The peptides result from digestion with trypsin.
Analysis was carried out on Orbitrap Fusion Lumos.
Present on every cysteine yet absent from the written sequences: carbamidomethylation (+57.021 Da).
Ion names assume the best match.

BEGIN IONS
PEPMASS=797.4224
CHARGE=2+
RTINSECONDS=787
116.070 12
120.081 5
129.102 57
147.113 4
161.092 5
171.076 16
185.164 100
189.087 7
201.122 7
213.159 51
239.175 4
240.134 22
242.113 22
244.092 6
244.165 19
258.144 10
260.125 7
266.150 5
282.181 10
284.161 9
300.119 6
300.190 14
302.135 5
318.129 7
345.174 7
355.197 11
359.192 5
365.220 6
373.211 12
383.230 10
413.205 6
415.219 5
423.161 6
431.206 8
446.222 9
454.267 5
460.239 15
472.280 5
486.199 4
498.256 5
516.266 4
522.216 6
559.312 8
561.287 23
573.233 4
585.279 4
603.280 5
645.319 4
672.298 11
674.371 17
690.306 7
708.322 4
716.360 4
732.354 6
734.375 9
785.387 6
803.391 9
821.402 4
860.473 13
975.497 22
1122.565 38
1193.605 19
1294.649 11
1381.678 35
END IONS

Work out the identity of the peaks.
116.07 (y1) | 120.08 (imm F) | 161.09 (internal ST-CO) | 171.08 (internal ST-H2O) | 185.16 (a2) | 189.09 (internal ST) | 201.12 (internal LS) | 213.16 (b2) | 240.13 (internal EK-H2O) | 242.11 (internal STA-H2O) | 244.17 (y2) | 258.14 (internal EK) | 260.13 (internal STA) | 282.18 (b3-H2O) | 300.12 (internal TSE-H2O) | 300.19 (b3) | 302.14 (internal DSV) | 318.13 (internal TSE) | 345.17 (internal SEK) | 355.20 (y3-H2O) | 373.21 (y3) | 383.23 (b4-H2O) | 415.22 (internal DSVL) | 446.22 (internal TSEK) | 454.27 (b5-H2O) | 460.24 (y4) | 472.28 (b5) | 561.29 (y5) | 674.37 (y6) | 716.36 (b7-H2O) | 734.38 (b7) | 803.39 (b8-H2O) | 821.40 (b8) | 860.47 (y8) | 975.50 (y9) | 1122.57 (y10) | 1193.61 (y11) | 1294.65 (y12) | 1381.68 (y13)

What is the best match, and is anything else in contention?
VLSTAFDSVLTSEKP
Conf.: 99%

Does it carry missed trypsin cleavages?
No missed cleavages.

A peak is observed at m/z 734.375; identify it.
m/z 734.375 is assigned as b7, that is, the first 7 residues (VLSTAFD), charge 1+.

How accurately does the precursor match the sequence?
Since the calculated m/z is 797.4222, the error works out to +0.3 ppm.

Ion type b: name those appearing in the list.
b2, b3, b5, b7 and b8.